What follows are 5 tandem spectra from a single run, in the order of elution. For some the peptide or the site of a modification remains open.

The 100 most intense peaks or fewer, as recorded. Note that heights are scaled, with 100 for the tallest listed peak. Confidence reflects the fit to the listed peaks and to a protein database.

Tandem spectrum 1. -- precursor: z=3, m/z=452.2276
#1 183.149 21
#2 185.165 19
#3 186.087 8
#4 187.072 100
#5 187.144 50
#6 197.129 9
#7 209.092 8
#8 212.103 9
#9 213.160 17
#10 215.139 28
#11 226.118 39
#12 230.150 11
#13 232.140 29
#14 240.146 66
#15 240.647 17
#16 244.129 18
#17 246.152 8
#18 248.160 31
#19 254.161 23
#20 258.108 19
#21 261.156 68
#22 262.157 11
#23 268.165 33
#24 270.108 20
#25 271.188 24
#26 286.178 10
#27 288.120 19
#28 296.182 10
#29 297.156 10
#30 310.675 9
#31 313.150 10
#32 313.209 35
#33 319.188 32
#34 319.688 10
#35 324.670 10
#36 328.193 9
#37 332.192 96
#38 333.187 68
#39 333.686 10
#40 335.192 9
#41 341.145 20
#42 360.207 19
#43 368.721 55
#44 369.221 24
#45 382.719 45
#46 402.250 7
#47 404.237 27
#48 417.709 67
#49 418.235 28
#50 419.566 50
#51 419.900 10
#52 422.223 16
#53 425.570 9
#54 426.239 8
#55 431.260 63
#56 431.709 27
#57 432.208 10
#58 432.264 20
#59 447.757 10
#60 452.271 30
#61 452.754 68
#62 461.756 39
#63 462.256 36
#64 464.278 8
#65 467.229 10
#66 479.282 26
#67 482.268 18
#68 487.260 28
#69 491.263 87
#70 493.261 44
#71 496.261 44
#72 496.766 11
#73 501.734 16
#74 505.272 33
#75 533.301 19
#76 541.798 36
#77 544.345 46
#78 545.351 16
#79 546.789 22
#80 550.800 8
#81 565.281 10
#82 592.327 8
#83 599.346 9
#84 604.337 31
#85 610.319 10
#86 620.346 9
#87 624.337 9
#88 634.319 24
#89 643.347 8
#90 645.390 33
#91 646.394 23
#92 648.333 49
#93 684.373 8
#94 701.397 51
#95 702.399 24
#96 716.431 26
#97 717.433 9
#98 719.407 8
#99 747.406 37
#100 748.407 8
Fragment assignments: 248.160 is y2 | 335.192 is y3 | 422.223 is y4 | 493.261 is y5 | 592.327 is y6 | 313.209 is b2 | 431.709 is b6(2+) | 467.229 is b7(2+) | 230.150 is y2-H2O | 550.800 is y10-H3PO4(2+) | 296.182 is b2-NH3 | 479.282 is b4-H3PO4 | 240.146 is b4-H3PO4(2+) | 333.187 is b5-H3PO4(2+) | 382.719 is b6-H3PO4(2+) | 418.235 is b7-H3PO4(2+) | 461.756 is b8-H3PO4(2+) | 501.734 is b8-H2O(2+) | 505.272 is b9-H3PO4(2+) | 419.566 is prec-H3PO4(3+) | 240.647 is b4-H3PO4(2+) iso1 | 333.686 is b5-H3PO4(2+) iso1 | 419.900 is prec-H3PO4(3+) iso1 | 432.208 is b6(2+) iso1 | 462.256 is b8-H3PO4(2+) iso1
Peptide matches:
- RRPS(+79.97)WVASSTK: very strong, 98%

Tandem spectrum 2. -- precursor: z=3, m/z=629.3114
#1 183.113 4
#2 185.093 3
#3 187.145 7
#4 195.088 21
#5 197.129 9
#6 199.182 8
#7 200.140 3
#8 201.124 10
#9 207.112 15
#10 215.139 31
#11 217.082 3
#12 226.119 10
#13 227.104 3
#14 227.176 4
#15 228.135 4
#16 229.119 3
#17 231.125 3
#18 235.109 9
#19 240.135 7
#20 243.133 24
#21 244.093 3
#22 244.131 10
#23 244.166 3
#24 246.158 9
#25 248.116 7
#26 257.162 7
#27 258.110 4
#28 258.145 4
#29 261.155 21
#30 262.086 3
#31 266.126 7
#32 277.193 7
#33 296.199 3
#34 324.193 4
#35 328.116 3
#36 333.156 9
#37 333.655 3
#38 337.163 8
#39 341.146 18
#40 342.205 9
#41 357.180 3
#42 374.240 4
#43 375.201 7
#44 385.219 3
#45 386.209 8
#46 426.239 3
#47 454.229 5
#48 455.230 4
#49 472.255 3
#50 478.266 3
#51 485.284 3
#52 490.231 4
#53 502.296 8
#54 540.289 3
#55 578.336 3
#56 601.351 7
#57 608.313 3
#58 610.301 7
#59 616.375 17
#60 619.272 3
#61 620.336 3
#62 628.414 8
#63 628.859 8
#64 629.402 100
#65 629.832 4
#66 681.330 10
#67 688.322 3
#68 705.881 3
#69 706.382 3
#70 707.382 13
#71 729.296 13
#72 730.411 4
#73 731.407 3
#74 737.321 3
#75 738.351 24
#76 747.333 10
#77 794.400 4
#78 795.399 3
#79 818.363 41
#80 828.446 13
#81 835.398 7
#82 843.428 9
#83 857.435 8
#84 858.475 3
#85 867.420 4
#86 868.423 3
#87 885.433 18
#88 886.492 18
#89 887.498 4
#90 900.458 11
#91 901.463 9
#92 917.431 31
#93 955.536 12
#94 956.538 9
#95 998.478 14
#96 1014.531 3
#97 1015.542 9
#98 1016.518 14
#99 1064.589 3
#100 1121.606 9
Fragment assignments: 502.296 is y4 | 730.411 is y6 | 858.475 is y7 | 955.536 is y8 | 478.266 is y8(2+) | 578.336 is y10(2+) | 729.296 is b7 | 257.162 is y2-H2O | 258.145 is y2-NH3 | 385.219 is y3-H2O | 386.209 is y3-NH3 | 485.284 is y4-NH3 | 956.538 is y8 iso1
Peptide matches:
- KHSGGDM(+15.99)LSPQDIVQQK picked at isotope +2: strong, 85%
- other: very weak, 15%

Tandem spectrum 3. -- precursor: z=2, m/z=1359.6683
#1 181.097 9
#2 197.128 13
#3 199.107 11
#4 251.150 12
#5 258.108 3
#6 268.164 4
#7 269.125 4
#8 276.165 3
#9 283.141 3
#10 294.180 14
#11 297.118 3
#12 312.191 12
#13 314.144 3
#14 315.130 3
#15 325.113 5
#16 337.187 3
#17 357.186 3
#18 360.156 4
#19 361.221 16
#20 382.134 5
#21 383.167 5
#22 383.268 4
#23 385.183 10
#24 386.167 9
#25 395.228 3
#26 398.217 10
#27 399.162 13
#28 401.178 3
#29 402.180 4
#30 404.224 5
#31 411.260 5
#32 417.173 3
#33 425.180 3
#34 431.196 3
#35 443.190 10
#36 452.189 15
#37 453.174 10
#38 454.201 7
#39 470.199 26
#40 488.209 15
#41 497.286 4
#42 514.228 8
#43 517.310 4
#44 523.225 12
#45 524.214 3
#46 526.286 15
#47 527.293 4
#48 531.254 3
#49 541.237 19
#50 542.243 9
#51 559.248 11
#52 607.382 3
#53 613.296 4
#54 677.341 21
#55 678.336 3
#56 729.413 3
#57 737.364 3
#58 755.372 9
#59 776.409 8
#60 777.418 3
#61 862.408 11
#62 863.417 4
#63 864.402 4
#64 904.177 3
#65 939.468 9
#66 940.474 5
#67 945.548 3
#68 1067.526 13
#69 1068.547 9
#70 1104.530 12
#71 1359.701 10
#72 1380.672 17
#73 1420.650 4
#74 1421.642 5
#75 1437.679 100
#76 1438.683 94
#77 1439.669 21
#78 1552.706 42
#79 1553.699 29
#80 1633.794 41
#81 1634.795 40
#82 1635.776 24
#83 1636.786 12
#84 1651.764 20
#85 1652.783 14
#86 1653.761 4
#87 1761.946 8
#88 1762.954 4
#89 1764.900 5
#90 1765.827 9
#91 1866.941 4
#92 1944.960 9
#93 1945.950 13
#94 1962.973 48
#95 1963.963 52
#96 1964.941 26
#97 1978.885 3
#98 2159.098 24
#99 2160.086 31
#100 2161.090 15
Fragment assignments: 276.165 is y2 | 404.224 is y3 | 517.310 is y4 | 677.341 is y5 | 776.409 is y6 | 939.468 is y7 | 1067.526 is y8 | 1380.672 is y11 | 1437.679 is y12 | 1552.706 is y13 | 1651.764 is y14 | 1962.973 is y17 | 2159.098 is y19 | 360.156 is b5 | 417.173 is b6 | 488.209 is b7 | 559.248 is b8 | 755.372 is b10 | 1420.650 is y12-NH3 | 1633.794 is y14-H2O | 1944.960 is y17-H2O | 1945.950 is y17-NH3 | 399.162 is b6-H2O | 470.199 is b7-H2O | 541.237 is b8-H2O | 737.364 is b10-H2O | 531.254 is a8 | 181.097 is int. PT-H2O | 197.128 is int. PV | 199.107 is int. PT | 258.108 is int. EQ | 268.164 is int. APV | 294.180 is int. PVP | 312.191 is int. PTL | 395.228 is int. PVPT | 402.180 is int. C(+57.02)LQ | 411.260 is int. VPTL | 526.286 is int. PTLVD | 607.382 is int. PVPTLV | 527.293 is int. PTLVD iso1 | 542.243 is b8-H2O iso1 | 777.418 is y6 iso1 | 940.474 is y7 iso1 | 1421.642 is y12-NH3 iso1 | 1438.683 is y12 iso1 | 1553.699 is y13 iso1 | 1634.795 is y14-H2O iso1 | 1963.963 is y17 iso1 | 2160.086 is y19 iso1 | 2161.090 is y19 iso2
Peptide matches:
- SSGGAGAAPVPTLVDGPSEQYVC(+57.02)LQTR picked at isotope +1: very strong, 99%

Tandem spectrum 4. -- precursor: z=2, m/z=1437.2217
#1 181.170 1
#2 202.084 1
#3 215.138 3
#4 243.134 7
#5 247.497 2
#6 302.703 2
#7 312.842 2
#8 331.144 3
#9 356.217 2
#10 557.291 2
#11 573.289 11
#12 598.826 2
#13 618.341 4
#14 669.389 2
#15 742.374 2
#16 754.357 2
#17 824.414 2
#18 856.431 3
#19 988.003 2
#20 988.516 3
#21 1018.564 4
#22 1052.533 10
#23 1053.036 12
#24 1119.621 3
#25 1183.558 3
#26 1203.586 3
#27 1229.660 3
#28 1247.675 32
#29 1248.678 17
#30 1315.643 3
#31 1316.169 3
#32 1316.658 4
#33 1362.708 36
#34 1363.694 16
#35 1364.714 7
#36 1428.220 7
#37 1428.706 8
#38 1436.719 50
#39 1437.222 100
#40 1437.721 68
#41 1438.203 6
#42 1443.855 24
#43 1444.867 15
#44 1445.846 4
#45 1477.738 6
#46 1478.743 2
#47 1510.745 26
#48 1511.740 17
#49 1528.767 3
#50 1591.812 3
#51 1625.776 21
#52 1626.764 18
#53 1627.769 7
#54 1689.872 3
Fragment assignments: 618.341 is y5 | 1018.564 is y9 | 1119.621 is y10 | 1247.675 is y11 | 1362.708 is y12 | 1477.738 is y13 | 1689.872 is y15 | 988.003 is y17(2+) | 1052.533 is y18(2+) | 1315.643 is y23(2+) | 243.134 is b2 | 356.217 is b3 | 557.291 is b5 | 1183.558 is b10 | 1510.745 is b13 | 1625.776 is b14 | 1229.660 is y11-H2O | 215.138 is a2 | 1428.220 is prec-NH3(2+) | 1436.719 is prec(2+) | 202.084 is int. SN | 331.144 is int. C(+57.02)AV | 1053.036 is y18(2+) iso1 | 1248.678 is y11 iso1 | 1437.222 is prec(2+) iso1 | 1437.721 is prec(2+) iso2 | 1478.743 is y13 iso1 | 1511.740 is b13 iso1
Peptide matches:
- IELSNPDEERVIDDQTVSTIC(+57.02)AVLR picked at isotope +1: very strong, 99%

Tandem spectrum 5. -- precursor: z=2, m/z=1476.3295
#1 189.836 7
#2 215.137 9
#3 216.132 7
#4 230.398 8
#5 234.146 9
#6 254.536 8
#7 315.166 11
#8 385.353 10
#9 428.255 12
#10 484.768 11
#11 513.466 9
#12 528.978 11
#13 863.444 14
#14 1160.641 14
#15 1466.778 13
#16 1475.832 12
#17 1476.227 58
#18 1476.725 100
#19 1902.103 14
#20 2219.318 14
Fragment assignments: 234.146 is y2 | 315.166 is b4 | 428.255 is b5 | 1466.778 is b15 | 216.132 is y2-H2O | 1475.832 is prec(2+)
Peptide matches:
- LSGGILSTILTHTGDLLVGSGAGELQLLSK picked at isotope +1: weak, 60%
- other: weak, 40%

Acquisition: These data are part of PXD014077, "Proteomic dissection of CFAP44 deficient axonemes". Species sampled: Leishmania mexicana MHOM/GT/2001/U1103. The sample: strain: MHOM/GT/2001/U1103 Cas9 T7; material: flagellar skeletons (axonemes) of promastigotes; genotype: parental (Cas9 T7); extract: detergent- and salt-insoluble flagellar skeleton fraction. The peptides come from proteins digested with trypsin. Acquisition: HCD on Q Exactive.